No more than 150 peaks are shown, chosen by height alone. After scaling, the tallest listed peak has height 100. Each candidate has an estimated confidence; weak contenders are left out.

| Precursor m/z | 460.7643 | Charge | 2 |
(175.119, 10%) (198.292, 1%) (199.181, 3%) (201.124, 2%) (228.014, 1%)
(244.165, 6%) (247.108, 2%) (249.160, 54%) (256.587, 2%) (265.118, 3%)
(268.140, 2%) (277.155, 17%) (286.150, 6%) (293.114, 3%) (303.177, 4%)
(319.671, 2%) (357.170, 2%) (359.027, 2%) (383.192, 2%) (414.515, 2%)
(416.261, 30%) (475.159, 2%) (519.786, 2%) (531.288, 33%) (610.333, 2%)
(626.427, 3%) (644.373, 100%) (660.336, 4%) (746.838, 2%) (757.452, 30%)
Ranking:
* YLLDLQR, tentative
* YLLDIQR, tentative
Observed mass: 919.514 Da
Annotated peaks (best match): 175.119 y1 | 303.177 y2 | 416.261 y3 | 531.288 y4 | 644.373 y5 | 757.452 y6 | 277.155 b2 | 286.150 y2-17 | 249.160 a2

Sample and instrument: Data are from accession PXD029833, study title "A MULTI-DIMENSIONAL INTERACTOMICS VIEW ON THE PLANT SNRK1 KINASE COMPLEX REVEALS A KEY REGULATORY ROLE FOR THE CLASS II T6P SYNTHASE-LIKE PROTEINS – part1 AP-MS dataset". Sample origin: Arabidopsis thaliana. The digestion used trypsin.